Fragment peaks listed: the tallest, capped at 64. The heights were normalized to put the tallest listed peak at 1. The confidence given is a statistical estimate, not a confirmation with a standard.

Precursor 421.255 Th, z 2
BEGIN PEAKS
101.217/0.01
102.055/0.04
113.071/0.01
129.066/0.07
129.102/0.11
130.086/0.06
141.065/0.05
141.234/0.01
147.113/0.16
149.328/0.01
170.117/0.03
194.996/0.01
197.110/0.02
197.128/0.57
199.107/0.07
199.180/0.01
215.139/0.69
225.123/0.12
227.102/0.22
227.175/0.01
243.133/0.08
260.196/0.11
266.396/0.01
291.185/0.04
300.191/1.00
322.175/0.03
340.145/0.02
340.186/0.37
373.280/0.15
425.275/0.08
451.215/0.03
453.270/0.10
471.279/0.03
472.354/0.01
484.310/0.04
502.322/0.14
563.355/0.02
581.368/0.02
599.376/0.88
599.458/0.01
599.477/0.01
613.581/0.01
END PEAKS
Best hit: ELPELLK
Assignment confidence: possible, 50%
Competing matches: EIPELLK (possible, 50%)
Leucine and isoleucine cannot be told apart here.
Fragment ions (first sequence):
300.191 y_5++
599.376 y_5+
215.139 a_2+
340.186 b_3+
227.102 int PE
147.113 y_1+
373.280 y_3+
502.322 y_4+
225.123 b_2-H2O+
129.102 y_1-H2O+
260.196 y_2+
453.270 int LPEL
243.133 b_2+
199.107 int PE-CO
130.086 y_1-NH3+
102.055 a_1+
291.185 y_5-H2O++
484.310 y_4-H2O+
451.215 b_4-H2O+
322.175 b_3-H2O+
581.368 y_5-H2O+
227.175 int LL
199.180 int LL-CO

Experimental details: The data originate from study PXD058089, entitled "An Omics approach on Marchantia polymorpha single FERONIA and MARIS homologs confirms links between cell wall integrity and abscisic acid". Organism of origin: Marchantia polymorpha. Sample conditions: run type: fraction series; material: thallus with rhizoids; pooled conditions: Tak-1, Tak-2, Mpfer-1, Mpmri-1; extract: strong cation exchange fractionation; fraction: SCX fraction 5. Proteins were subjected to digestion with trypsin. For these measurements the instrument was Q Exactive Plus and fragmentation was done by HCD.